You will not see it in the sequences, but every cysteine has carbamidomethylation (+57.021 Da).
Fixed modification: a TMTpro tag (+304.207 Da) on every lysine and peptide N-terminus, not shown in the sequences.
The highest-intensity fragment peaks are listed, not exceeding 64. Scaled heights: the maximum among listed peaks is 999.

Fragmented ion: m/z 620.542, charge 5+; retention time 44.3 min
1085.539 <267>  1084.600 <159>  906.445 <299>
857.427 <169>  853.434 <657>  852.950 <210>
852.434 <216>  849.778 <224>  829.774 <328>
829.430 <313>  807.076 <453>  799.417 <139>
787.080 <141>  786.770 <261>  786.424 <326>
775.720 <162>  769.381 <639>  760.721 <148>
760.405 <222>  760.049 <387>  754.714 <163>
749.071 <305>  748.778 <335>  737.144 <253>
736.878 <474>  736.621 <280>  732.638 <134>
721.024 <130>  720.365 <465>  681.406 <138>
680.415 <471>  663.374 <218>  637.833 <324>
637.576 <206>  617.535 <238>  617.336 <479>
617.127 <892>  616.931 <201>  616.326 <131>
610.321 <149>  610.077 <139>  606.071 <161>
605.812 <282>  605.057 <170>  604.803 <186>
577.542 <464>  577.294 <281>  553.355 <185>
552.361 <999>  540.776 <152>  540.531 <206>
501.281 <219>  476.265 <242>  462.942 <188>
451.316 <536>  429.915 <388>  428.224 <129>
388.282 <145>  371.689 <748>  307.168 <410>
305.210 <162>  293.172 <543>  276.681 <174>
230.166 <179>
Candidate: NGHEIKVDEERENFLQTK (highly likely, 90%)
Calculated mass: 3097.6978 Da
Bonds covered: 11 of 17
Protein match: Large ribosomal subunit protein uL1m (MRPL1, Q9BYD6)
Species: Homo sapiens
Observed mass: 3097.674 Da
Marked peaks: 276.681 is y2(2+); 305.210 is intact tag; 307.168 is b3(2+); 371.689 is b4(2+); 428.224 is b5(2+); 429.915 is b6(3+); 451.316 is y1; 462.942 is b7(3+); 476.265 is b2; 501.281 is b8(3+); 552.361 is y2; 616.931 is precursor-18(5+); 617.127 is precursor-17(5+); 680.415 is y3; 720.365 is b13(3+); 799.417 is y10(2+); 849.778 is b16(3+)

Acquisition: Species in the dataset: Homo sapiens and Bos taurus. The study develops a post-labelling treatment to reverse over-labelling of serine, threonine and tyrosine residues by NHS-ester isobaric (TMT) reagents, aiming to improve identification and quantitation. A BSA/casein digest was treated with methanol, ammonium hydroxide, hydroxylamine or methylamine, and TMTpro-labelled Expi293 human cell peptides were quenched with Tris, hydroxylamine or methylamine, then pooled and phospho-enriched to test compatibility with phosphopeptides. Sample conditions: strain: Expi293; material: cell line tryptic peptides; treatment: Tris quench. The protein sample was treated with trypsin for digestion. Tandem mass spectra were obtained on Orbitrap Ascend by means of HCD fragmentation.